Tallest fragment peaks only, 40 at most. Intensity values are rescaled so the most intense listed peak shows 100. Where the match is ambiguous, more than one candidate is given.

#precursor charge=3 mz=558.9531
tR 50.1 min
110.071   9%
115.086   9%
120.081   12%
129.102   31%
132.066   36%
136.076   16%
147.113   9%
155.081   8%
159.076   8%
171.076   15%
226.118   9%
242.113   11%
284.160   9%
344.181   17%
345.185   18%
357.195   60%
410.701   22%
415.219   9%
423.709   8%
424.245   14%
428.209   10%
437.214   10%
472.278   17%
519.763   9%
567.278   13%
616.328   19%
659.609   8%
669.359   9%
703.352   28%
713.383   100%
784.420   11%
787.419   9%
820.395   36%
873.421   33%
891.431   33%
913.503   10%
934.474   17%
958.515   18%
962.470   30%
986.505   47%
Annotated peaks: 147.113 (y1), 472.278 (y4), 616.328 (y6), 713.383 (y7), 357.195 (y7 2+), 784.420 (y8), 820.395 (b7), 410.701 (b7 2+), 891.431 (b8), 962.470 (b9), 129.102 (y1-H2O), 344.181 (b6-H2O 2+), 873.421 (b8-H2O), 437.214 (b8-H2O 2+), 934.474 (a9), 155.081 (int. PG), 226.118 (int. APG), 242.113 (int. PGS), 567.278 (int. PGSPLD), 120.081 (immonium F)
Proposed peptide: SFRVSQDAAPGSPLDK
Confidence in the match: very likely
Could also be: none found
Modifications: none; Monoisotopic mass: 1673.8373 Da; Mass error: +0.1 ppm; Intensity explained: 62%; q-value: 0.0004; Protein match: Hydroxymethylglutaryl-CoA synthase, mitochondrial (HMGCS2, P54868); Order taken from the database: S1-D7, G11-S12, P13-D15

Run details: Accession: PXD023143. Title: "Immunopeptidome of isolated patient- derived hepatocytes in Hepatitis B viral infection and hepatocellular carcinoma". Sample source (organism): Homo sapiens. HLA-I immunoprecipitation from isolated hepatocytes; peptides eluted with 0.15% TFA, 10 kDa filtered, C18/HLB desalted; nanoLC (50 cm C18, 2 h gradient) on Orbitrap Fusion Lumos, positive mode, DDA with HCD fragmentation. Conditions of this sample: extract: HLA-I bound peptides (immunoprecipitation). Keep in mind that nobody digested this sample with a protease before measuring it. Instrument: Orbitrap Fusion Lumos (fragmentation by HCD).